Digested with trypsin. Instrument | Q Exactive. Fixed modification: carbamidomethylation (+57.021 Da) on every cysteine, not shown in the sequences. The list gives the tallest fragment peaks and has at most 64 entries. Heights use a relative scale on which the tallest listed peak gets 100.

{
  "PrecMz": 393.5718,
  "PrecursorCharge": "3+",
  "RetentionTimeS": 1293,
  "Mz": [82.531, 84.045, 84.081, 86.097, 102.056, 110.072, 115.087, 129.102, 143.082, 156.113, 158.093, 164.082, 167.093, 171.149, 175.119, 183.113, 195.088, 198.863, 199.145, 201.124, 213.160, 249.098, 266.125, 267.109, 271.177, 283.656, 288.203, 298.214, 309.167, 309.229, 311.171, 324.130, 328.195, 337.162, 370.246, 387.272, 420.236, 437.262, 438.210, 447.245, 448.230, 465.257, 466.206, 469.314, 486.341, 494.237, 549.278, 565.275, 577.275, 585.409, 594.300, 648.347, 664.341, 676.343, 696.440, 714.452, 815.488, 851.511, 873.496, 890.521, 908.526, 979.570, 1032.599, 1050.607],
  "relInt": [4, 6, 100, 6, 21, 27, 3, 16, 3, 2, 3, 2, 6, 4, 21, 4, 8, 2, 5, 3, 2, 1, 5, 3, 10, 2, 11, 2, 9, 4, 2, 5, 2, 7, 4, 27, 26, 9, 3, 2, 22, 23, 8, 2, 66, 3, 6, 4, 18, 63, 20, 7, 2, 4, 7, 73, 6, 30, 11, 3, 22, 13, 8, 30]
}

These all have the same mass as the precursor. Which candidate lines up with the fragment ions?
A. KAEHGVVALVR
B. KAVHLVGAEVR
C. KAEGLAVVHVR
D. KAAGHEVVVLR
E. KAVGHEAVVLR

Candidate D, KAAGHEVVVLR. Series b and y, matched ions: 4 for A, 3 for B, 3 for C, 14 for D and 6 for E.

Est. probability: 0.99
Annotation:
imm. E-H2O	84.045
imm. K-NH3	84.081
imm. L/I	86.097
imm. E	102.056
imm. H	110.072
int AA-CO	115.087
int AA	143.082
y1-NH3	158.093
int GH-CO	167.093
int VV-CO	171.149
y1	175.119
b2-NH3	183.113
int GH	195.088
int VV	199.145
int VL	213.160
int HE-H2O	249.098
int AGH	266.125
int HE	267.109
b3	271.177
y2	288.203
int VVV	298.214
b4-NH3	311.171
int GHE	324.130
b4	328.195
int AAGH	337.162
y3-NH3	370.246
y3	387.272
a5	437.262
b5-H2O	447.245
b5-NH3	448.230
b5	465.257
y4-NH3	469.314
y4	486.341
b6-NH3	577.275
y5	585.409
b6	594.300
b7-NH3	676.343
y6-H2O	696.440
y6	714.452
y7	851.511
b9-H2O	873.496
y8-H2O	890.521
y8	908.526
y9	979.570
y10-H2O	1032.599
y10	1050.607